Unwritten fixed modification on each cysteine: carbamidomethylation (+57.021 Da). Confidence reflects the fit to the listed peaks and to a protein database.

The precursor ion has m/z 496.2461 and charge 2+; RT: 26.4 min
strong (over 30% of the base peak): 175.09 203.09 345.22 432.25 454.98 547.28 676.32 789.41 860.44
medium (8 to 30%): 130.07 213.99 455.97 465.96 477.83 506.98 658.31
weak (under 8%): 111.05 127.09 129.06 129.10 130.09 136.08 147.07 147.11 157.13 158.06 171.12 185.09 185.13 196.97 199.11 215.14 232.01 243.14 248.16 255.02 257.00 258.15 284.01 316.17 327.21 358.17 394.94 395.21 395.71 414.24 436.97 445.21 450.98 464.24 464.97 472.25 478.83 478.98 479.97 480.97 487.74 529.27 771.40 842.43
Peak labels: 129.10 -> y1-H2O | 130.09 -> y1-NH3 | 147.11 -> y1 | 157.13 -> AI-CO internal | 171.12 -> PT-CO internal | 175.09 -> a2 | 185.09 -> SP internal | 185.13 -> AI internal | 199.11 -> PT internal | 203.09 -> b2 | 215.14 -> IE-CO internal | 243.14 -> IE internal | 248.16 -> y2 | 316.17 -> b3 | 327.21 -> y3-H2O | 345.22 -> y3 | 358.17 -> IED internal | 395.21 -> y7++ | 414.24 -> y4-H2O | 432.25 -> y4 | 487.74 -> precursor-NH3++ | 547.28 -> y5 | 658.31 -> y6-H2O | 676.32 -> y6 | 771.40 -> y7-H2O | 789.41 -> y7 | 842.43 -> y8-H2O | 860.44 -> y8
ID: MAIEDSPTK - 0.99
Mods: none
Elemental formula: C41H70N10O16S
Calculated monoisotopic mass: 990.4692 Da
Precursor mass error: +8.5 ppm
Matched intensity: 74%
Protein's organism: Homo sapiens
Precursor neutral mass: 990.478 Da
Residues whose order the peaks leave open: none

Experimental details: The sample material stems from Homo sapiens. Fragmented by HCD.